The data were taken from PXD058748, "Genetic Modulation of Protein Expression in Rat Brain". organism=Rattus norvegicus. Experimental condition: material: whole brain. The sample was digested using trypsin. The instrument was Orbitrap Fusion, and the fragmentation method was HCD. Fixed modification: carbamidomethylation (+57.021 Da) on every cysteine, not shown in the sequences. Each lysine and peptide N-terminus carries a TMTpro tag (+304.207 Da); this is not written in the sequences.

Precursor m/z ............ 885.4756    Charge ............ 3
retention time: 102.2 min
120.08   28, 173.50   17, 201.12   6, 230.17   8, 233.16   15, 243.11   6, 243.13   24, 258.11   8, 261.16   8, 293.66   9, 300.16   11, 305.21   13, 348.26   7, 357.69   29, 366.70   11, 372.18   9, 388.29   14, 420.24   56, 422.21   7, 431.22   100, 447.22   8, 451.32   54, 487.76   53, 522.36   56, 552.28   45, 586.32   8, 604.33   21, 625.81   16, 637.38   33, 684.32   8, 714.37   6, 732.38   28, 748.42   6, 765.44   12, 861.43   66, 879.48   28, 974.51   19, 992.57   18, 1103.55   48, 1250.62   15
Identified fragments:
mz,ion
861.43,b(5)
420.24,b(1)
522.36,y(2)
451.32,y(1)
1103.55,b(7)
637.38,y(3)
879.48,y(5)
120.08,F immonium
732.38,b(4)
243.13,internal EL
604.33,b(3)
974.51,b(6)
992.57,y(6)
1250.62,b(8)
233.16,internal FI-28
305.21,cleaved tag
765.44,y(4)
300.16,internal IAD
372.18,internal ELE
586.32,b(3)-18
258.11,internal QE
684.32,internal PSQELE
447.22,internal FIAD
261.16,internal FI
748.42,y(4)-17
243.11,internal NQ
714.37,b(4)-18
Best match: DPSQELEFIADILNQDAK 99%
Formula: C105[13C]14H190N24[15N]4O39; Monoisotopic mass: 2653.4096 Da; Error: -1.7 ppm; Explained intensity: 66%; Bond coverage: 13 of 17; Species: Rattus norvegicus; Measured neutral mass: 2653.405 Da; Order not fixed by the main ion series: P2-S3, I9-I12